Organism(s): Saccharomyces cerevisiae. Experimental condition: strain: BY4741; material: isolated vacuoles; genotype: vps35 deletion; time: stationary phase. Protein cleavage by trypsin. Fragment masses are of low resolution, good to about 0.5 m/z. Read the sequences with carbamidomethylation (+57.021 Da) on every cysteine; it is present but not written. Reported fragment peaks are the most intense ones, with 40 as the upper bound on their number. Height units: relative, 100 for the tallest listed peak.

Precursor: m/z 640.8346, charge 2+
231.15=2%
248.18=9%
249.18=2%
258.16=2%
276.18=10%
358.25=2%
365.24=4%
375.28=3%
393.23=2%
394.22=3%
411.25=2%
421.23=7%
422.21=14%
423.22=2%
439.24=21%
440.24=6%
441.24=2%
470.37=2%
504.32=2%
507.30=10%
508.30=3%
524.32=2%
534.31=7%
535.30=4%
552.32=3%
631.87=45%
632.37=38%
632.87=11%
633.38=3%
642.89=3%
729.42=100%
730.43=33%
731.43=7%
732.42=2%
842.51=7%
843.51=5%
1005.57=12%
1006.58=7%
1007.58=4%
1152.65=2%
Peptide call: QFYIPQEISR (confidence 99%)
Modifications: none
Elemental formula: C59H89N15O17
Mass error: -1.1 ppm
Intensity explained: 84%
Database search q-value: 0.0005
Protein's organism: Saccharomyces cerevisiae
Observed mass: 1279.655 Da
Annotated peaks:
231.15=2% (?)
248.18=9% (a2)
249.18=2% (?)
258.16=2% (b2-18)
276.18=10% (b2)
358.25=2% (y3-17)
365.24=4% (y6^2)
375.28=3% (y3)
393.23=2% (?)
394.22=3% (?)
411.25=2% (a3)
421.23=7% (b3-18)
422.21=14% (b3-17)
423.22=2% (b3-17 iso1)
439.24=21% (b3)
440.24=6% (b3 iso1)
441.24=2% (?)
470.37=2% (?)
504.32=2% (y4)
507.30=10% (?)
508.30=3% (?)
524.32=2% (a4)
534.31=7% (b4-18)
535.30=4% (?)
552.32=3% (b4)
631.87=45% (p-18^2)
632.37=38% (y5)
632.87=11% (?)
633.38=3% (?)
642.89=3% (?)
729.42=100% (y6)
730.43=33% (y6 iso1)
731.43=7% (?)
732.42=2% (?)
842.51=7% (y7)
843.51=5% (?)
1005.57=12% (y8)
1006.58=7% (y8 iso1)
1007.58=4% (?)
1152.65=2% (y9)